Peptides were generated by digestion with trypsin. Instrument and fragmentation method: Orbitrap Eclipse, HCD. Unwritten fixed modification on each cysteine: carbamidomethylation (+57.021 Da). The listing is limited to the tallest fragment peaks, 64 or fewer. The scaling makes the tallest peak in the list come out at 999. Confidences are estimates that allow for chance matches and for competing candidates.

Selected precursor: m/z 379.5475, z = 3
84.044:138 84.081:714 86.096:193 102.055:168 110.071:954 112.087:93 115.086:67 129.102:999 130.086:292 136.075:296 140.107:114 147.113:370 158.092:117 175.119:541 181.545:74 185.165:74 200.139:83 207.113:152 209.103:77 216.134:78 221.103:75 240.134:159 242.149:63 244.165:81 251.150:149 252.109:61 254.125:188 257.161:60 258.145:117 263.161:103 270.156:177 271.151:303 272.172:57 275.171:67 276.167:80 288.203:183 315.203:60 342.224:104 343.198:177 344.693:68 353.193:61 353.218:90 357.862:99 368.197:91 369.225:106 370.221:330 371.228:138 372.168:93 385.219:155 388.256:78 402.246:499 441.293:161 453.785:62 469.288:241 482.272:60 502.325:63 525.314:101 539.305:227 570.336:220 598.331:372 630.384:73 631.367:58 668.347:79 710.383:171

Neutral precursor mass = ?
1135.621 Da, found by subtracting 1.00728 from the m/z and multiplying the difference by 3.

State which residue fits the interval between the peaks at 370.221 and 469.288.
The distance between the peaks is 99.067, which fits the residue mass of valine (V), 99.068.

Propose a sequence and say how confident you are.
NRVVEHNIR
How sure: 99%

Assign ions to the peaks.
84.04 -> imm E-H2O | 86.10 -> imm L/I | 102.06 -> imm E | 110.07 -> imm H | 112.09 -> imm R-NH3 | 158.09 -> y1-NH3 | 175.12 -> y1 | 252.11 -> int HN | 254.13 -> b2-NH3 | 270.16 -> y4²⁺ | 271.15 -> b2 | 288.20 -> y2 | 342.22 -> a3 | 353.19 -> b3-NH3 | 368.20 -> b6²⁺ | 370.22 -> b3 | 385.22 -> y3-NH3 | 402.25 -> y3 | 441.29 -> a4 | 469.29 -> b4 | 539.31 -> y4 | 570.34 -> a5 | 598.33 -> b5 | 668.35 -> y5

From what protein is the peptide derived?
26S proteasome non-ATPase regulatory subunit 12 (PSMD12, O00232, Homo sapiens), residues 356 to 364.

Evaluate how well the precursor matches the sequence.
The deviation from the calculated m/z of 379.5476 is -0.3 ppm.